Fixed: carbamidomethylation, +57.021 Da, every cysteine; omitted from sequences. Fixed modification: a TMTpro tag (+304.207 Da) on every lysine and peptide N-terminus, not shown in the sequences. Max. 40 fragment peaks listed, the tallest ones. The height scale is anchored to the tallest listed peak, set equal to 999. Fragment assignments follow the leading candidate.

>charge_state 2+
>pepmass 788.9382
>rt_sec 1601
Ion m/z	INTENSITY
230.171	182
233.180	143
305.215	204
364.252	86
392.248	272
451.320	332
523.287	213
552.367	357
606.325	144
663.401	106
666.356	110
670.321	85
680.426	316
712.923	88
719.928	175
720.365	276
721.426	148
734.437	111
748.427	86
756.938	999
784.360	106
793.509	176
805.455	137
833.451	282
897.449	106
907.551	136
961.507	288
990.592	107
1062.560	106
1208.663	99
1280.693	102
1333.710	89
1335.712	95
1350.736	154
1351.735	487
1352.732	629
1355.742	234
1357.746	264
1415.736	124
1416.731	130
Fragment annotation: 305.215 whole tag, 364.252 a1, 392.248 b1, 451.320 y1, 523.287 b2, 552.367 y2, 606.325 b3-CH4SO, 663.401 y3-NH3, 670.321 b3, 680.426 y3, 720.365 b4-CH4SO, 756.938 precursor-CH4SO^2+, 784.360 b4, 793.509 y4, 833.451 b5-CH4SO, 897.449 b5, 907.551 y5, 961.507 b6-CH4SO, 990.592 y6-CH4SO, 1062.560 b7-CH4SO
Putative peptide: SMM[+15.9949]NLQTK (95%)
Modified residues: oxidation on M3
Chemical formula: C54[13C]14H119N13[15N]4O20S2
Calculated mass: 1575.8610 Da
Precursor mass error: +0.5 ppm
Explained intensity: 57%
Backbone bonds with an ion: 7 of 7
From protein: DNA topoisomerase 1 (TOP1, P11387)
Residues: 643-650
Residues the ladder does not order: none

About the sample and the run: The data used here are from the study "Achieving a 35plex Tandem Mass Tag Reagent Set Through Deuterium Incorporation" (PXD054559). In terms of species, the sample is from Homo sapiens. Enzyme: trypsin. Fragmentation used: HCD.